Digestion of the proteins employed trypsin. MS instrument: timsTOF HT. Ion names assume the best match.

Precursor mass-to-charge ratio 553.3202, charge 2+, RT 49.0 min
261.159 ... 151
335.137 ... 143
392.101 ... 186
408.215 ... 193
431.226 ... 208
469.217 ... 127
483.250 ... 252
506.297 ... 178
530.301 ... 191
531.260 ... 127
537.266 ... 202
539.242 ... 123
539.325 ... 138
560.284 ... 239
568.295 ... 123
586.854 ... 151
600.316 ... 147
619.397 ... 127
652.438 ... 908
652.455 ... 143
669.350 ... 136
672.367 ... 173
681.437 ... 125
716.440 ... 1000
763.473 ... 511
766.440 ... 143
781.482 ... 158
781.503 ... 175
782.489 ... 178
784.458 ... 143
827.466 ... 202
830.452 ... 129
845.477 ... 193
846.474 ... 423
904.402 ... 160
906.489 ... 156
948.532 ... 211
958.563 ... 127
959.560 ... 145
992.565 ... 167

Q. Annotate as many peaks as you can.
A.
  261.159 b2
  506.297 y4
  619.397 y5
  652.438 y6-64
  716.440 y6
  781.482 y7-64
  827.466 y7-18
  845.477 y7
  958.563 y8
  959.560 y8 isotope

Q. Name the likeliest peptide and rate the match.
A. FLEPLM(+15.99)VLK
Est. probability: 99%

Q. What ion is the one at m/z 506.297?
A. Ion y4 is the peak at m/z 506.297: the last 4 residues (MVLK), charge 1+.

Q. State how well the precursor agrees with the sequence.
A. Expected m/z 553.3199; deviation +0.5 ppm.